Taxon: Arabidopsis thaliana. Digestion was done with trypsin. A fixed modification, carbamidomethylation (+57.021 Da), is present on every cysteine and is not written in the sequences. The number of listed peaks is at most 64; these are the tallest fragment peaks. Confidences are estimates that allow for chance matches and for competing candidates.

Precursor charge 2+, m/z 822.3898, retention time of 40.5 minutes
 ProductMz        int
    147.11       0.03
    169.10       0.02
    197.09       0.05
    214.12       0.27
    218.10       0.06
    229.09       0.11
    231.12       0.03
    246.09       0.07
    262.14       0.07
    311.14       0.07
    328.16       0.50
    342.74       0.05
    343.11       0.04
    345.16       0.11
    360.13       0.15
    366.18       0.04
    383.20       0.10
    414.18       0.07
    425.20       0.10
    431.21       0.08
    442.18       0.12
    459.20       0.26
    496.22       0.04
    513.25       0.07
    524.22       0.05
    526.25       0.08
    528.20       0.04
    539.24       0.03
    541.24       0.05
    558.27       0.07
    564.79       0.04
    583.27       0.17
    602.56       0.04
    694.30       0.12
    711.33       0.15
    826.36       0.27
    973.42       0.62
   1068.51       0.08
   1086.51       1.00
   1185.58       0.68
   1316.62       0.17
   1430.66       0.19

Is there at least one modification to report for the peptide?
No, nothing to report.

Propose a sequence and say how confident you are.
VNNMVLFDQGTYDK
P(correct): 0.99

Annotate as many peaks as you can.
y9 1086.51
y10 1185.58
y8 973.42
b3 328.16
b2 214.12
y7 826.36
b4 459.20
y12 1430.66
y11 1316.62
y5 583.27
y6 711.33
internal-NNM 360.13
y6-NH3 694.30
b4-NH3 442.18
internal-NN 229.09
internal-NMV 345.16
y3 425.20
a4 431.21
y4 526.25
y9-H2O 1068.51
b5 558.27
b3-NH3 311.14
internal-NM 246.09
y2 262.14
internal-NM-CO 218.10
b5-NH3 541.24
b2-NH3 197.09
internal-MV 231.12
y1 147.11

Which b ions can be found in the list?
b2, b3, b4 and b5.

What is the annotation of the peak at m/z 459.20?
That's b4 at m/z 459.20, in other words the first 4 residues (VNNM), charge 1+.

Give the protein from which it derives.
Small ribosomal subunit protein eS25y (RPS25B, Q9SIK2), residues 37 to 50 (other genes whose proteins hold it: 2).

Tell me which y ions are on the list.
y1, y2, y3, y4, y5, y6, y7, y8, y9, y10, y11 and y12.